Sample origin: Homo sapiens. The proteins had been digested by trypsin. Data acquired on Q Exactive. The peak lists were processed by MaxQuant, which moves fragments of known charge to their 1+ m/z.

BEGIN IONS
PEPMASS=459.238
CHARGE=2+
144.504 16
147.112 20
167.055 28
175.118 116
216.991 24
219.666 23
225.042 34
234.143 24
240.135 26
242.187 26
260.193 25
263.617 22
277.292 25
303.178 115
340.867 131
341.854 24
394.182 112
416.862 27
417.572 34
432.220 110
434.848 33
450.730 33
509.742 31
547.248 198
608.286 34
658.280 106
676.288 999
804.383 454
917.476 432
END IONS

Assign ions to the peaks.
{"175.118": "y1 +R", "303.178": "y2 +Q", "432.220": "y3 +E", "547.248": "y4 +D", "676.288": "y5 +E", "804.383": "y6 +K", "242.187": "b2 +LK", "658.280": "y5-H2O", "394.182": "y6-NH3²⁺", "450.730": "p-NH3²⁺"}

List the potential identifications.
#1 LKEDEQR - 99%

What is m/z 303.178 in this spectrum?
At m/z 303.178: y2, corresponding to the last 2 residues (QR), charge 1+.

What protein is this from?
Bromodomain adjacent to zinc finger domain protein 1A (BAZ1A, Q9NRL2), residues 689 to 695.

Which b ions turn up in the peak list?
b2.

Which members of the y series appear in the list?
y1, y2, y3, y4, y5 and y6.